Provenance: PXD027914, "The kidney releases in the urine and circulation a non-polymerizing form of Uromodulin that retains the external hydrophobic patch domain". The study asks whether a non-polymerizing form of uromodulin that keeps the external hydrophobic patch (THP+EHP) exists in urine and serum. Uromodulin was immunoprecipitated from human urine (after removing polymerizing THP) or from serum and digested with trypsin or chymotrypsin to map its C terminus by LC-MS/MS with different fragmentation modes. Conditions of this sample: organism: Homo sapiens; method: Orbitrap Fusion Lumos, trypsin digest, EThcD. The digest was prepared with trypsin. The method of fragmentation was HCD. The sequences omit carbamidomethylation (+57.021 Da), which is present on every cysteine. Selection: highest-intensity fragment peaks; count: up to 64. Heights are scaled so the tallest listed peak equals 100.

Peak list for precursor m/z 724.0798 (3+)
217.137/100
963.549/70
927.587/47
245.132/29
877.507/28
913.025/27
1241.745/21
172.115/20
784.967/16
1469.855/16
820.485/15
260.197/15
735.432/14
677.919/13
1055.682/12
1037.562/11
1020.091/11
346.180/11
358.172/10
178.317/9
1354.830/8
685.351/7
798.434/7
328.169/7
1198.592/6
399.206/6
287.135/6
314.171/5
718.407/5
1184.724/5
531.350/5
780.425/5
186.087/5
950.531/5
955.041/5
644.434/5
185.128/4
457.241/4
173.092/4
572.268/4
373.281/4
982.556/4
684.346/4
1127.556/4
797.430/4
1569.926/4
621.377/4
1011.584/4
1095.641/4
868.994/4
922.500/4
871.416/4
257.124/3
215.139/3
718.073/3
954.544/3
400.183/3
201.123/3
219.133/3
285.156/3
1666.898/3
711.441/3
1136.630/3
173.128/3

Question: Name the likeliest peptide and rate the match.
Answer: MLTANAVDLGEKPSVLSAILK
Reliability: 0.99
Lower-ranked matches: none found

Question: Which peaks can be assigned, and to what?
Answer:
* 173.092 = internal-TA
* 173.128 = internal-LS-CO
* 185.128 = internal-AI
* 186.087 = internal-AN
* 201.123 = internal-LS
* 215.139 = internal-LT
* 217.137 = a2
* 245.132 = b2
* 257.124 = internal-ANA
* 260.197 = y2
* 285.156 = internal-NAV
* 287.135 = internal-TAN
* 328.169 = b3-H2O
* 346.180 = b3
* 358.172 = internal-TANA
* 373.281 = y3
* 399.206 = b4-H2O
* 400.183 = internal-NAVD
* 531.350 = y5
* 621.377 = y12++
* 644.434 = y6
* 677.919 = y13++
* 718.073 = precursor-H2O+++
* 718.407 = precursor-NH3+++
* 735.432 = y14++
* 784.967 = y15++
* 820.485 = y16++
* 868.994 = y17-NH3++
* 877.507 = y17++
* 913.025 = y18++
* 927.587 = y9
* 954.544 = y19-H2O++
* 955.041 = y19-NH3++
* 963.549 = y19++
* 1011.584 = y20-NH3++
* 1020.091 = y20++
* 1055.682 = y10
* 1184.724 = y11
* 1241.745 = y12
* 1354.830 = y13
* 1469.855 = y14

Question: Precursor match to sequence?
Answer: m/z (calc) = 724.0766; error = +4.5 ppm.

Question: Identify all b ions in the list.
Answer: b2 and b3.

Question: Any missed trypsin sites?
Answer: Zero missed sites.